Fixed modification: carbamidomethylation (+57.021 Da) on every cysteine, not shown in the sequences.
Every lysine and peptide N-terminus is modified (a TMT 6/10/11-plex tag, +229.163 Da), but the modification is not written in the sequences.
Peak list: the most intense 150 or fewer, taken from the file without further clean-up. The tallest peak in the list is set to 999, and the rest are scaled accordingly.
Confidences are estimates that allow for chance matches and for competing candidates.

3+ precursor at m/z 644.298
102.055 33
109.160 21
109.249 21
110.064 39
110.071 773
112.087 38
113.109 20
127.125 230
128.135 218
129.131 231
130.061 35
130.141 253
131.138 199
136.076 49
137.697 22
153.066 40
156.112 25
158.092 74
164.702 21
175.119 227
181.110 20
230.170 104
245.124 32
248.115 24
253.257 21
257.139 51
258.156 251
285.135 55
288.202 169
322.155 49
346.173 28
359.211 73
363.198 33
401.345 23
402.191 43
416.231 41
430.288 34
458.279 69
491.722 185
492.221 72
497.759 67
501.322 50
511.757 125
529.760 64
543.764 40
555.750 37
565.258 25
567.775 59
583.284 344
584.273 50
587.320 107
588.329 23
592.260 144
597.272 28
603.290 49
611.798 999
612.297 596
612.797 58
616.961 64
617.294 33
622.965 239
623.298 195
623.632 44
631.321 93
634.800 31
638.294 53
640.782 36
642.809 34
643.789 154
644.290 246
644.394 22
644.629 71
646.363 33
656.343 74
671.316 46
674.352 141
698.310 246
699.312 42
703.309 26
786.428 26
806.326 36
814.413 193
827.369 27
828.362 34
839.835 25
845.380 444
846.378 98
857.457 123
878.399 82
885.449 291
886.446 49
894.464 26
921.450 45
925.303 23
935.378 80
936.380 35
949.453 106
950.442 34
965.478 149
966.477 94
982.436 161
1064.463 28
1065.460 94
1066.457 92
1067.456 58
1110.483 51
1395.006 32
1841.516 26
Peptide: EVESM(ox)GAHFN(deam)GYTSR
Probability correct: 98%
Modified residues: oxidation on M5 and deamidation on N10
Chemical formula: C79[13C]4H124N21[15N]O29S
Explained intensity: 55%
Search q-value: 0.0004
Residues whose order the peaks leave open: T13-S14
Labelled peaks:
110.071,imm. H
845.380,y7
583.284,y5
885.449,b7-CH4SO
130.141,tag reporter
698.310,y6
622.965,p-CH4SO+++
129.131,tag reporter
127.125,tag reporter
175.119,y1
128.135,tag reporter
131.138,tag reporter
623.298,p-CH4SO+++ iso1
814.413,b6-CH4SO
491.722,y8++
982.436,y8
674.352,b4
587.320,b3
949.453,b7
230.170,whole tag
846.378,y7 iso1
878.399,b6
158.092,y1-NH3
656.343,b4-H2O
359.211,b1
492.221,y8++ iso1
458.279,b2
285.135,HF internal
638.294,p-H2O+++
257.139,HF-CO internal
1110.483,y10
136.076,imm. Y
886.446,b7-CH4SO iso1
921.450,a7
623.632,p-CH4SO+++ iso2
699.312,y6 iso1
543.764,b8++
112.087,imm. R-NH3
555.750,y10++
828.362,y7-NH3
430.288,a2
646.363,a4
102.055,imm. E
363.198,y3
245.124,y2-NH3
346.173,y3-NH3
827.369,y7-H2O
703.309,b11++

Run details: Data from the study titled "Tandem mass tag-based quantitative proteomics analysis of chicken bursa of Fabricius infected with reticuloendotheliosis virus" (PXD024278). Source species: Gallus gallus. Sample details: strain: specific-pathogen-free chicken; material: bursa of Fabricius; fraction: 5. The proteins were cleaved with trypsin. Instrument: Q Exactive Plus, HCD.